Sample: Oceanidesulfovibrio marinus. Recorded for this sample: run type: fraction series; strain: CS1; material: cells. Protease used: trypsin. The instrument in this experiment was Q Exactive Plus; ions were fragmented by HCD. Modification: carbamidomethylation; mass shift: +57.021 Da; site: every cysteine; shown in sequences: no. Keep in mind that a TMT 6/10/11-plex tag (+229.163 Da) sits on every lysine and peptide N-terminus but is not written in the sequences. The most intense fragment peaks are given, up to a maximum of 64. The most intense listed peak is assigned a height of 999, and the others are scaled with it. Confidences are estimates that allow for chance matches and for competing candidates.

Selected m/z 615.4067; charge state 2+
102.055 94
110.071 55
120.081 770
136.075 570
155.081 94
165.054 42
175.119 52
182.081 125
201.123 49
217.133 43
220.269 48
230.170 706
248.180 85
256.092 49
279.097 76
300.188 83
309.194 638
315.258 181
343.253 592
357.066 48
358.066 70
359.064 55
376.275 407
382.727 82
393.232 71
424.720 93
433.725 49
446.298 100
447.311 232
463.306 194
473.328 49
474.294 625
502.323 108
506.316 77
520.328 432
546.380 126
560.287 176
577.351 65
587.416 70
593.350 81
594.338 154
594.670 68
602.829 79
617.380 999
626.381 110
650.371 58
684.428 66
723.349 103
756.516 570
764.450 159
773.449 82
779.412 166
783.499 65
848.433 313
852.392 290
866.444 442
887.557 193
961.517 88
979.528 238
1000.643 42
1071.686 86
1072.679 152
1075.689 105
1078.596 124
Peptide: LMPLVAK
Conf.: secure, 99%
Theoretical neutral mass: 1228.7983 Da
Error: +0.4 ppm
Matched intensity: 31%
Cleavages seen: 5 of 6
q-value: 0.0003
Neutral mass: 1228.799 Da
Interpreted peaks: 230.170 = whole tag, 315.258 = a1, 343.253 = b1, 376.275 = y1, 446.298 = a2, 447.311 = y2, 474.294 = b2, 546.380 = y3, 684.428 = b4, 756.516 = y5, 783.499 = b5, 887.557 = y6